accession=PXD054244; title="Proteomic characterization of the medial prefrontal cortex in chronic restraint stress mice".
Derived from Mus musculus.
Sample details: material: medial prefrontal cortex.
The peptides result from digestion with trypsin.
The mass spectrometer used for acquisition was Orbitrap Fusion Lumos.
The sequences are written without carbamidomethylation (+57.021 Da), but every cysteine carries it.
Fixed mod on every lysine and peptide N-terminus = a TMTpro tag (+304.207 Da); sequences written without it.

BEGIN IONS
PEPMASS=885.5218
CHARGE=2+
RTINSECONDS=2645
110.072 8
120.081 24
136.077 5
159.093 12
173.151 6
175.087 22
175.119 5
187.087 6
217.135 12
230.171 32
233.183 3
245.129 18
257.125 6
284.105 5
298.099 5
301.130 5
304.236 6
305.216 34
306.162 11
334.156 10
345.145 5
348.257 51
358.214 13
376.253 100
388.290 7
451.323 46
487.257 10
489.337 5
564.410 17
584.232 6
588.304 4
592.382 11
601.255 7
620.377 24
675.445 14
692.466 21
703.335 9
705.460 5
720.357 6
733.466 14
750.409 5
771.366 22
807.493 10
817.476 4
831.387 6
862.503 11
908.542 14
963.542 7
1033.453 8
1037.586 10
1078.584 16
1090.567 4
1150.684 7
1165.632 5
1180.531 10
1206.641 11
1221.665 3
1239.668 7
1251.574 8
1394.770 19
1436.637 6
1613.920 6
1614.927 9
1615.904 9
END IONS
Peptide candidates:
#1 APFLETDQLK | 99%
PTMs: only the fixed ones; Elemental formula: C69[13C]14H134N14[15N]4O23; Intensity explained: 62%; Protein match: CD166 antigen (Alcam, Q61490); Location: 143-152; Protein's organism: Mus musculus; Precursor neutral mass: 1769.029 Da; Residues the ladder does not order: P2-F3
Fragment assignments:
- 120.081: imm. F
- 217.135: int(PF-28)
- 245.129: int(PF)
- 305.216: cleaved tag
- 345.145: int(TDQ)
- 348.257: a1
- 358.214: int(PFL)
- 376.253: b1
- 451.323: y1
- 487.257: int(PFLE)
- 564.410: y2
- 588.304: int(PFLET)
- 592.382: a3
- 620.377: b3
- 675.445: y3-17
- 692.466: y3
- 703.335: int(PFLETD)
- 733.466: b4
- 807.493: y4
- 862.503: b5
- 908.542: y5
- 963.542: b6
- 1037.586: y6
- 1078.584: b7
- 1150.684: y7
- 1206.641: b8